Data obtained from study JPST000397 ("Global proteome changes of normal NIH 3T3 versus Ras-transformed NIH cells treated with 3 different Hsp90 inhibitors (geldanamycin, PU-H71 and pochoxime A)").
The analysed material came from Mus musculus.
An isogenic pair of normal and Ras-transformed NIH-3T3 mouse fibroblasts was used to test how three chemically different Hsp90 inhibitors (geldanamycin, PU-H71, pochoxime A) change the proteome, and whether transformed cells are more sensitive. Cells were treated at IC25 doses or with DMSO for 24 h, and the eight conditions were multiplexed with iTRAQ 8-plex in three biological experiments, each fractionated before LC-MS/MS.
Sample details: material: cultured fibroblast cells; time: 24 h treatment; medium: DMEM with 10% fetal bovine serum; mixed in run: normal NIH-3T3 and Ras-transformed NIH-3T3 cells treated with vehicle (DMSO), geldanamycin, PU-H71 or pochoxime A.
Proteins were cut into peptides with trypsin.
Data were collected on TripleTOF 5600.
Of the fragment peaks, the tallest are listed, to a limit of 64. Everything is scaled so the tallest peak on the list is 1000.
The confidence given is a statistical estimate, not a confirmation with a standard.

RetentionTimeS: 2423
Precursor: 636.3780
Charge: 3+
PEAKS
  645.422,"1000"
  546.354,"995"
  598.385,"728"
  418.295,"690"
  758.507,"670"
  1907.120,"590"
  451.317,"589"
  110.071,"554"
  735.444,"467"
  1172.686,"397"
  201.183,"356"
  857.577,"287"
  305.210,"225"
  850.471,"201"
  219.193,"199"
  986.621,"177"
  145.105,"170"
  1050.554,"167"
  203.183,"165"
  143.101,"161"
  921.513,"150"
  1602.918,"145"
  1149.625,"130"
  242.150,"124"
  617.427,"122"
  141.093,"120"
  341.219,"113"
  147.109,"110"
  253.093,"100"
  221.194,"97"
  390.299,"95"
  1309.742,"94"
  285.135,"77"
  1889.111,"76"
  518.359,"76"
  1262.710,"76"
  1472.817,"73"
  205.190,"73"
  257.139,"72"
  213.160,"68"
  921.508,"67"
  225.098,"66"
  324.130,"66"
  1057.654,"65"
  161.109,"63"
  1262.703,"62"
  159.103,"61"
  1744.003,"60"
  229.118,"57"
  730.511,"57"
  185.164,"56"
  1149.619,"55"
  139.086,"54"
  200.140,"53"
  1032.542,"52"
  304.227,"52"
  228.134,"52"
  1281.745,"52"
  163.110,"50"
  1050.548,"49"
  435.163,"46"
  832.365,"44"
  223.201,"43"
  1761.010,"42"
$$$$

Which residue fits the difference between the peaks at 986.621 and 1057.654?
Between the peaks lies a gap of 71.033, matching alanine (A), for which the residue mass is 71.037.

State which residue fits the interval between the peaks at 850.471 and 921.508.
The residue matching the gap of 71.037 is alanine (A), residue mass 71.037.

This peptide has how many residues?
11 amino acid residues.

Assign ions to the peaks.
645.42  b(3)
546.35  b(2)
598.39  y(2)
418.30  b(1)
758.51  b(4)
1907.12  parent
451.32  y(1)
110.07  imm H
735.44  y(3)
1172.69  b(8)
857.58  b(5)
305.21  whole tag
850.47  y(4)
986.62  b(6)
1050.55  y(6)
617.43  a(3)
341.22  internal QVL
253.09  internal DH
390.30  a(1)
1309.74  b(9)
285.14  internal HF
518.36  a(2)
257.14  internal HF-CO
213.16  internal VL
921.51  y(5)
225.10  internal DH-CO
324.13  internal ADH
1057.65  b(7)
1262.70  y(8)
229.12  internal VE
730.51  a(4)
185.16  internal VL-CO
1149.62  y(7)
200.14  internal QV-CO
1032.54  y(6)-H2O
228.13  internal QV
1281.75  a(9)

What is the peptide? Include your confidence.
1. [+304.2054]-IQVLVEADHFK[+304.2054], probability 99%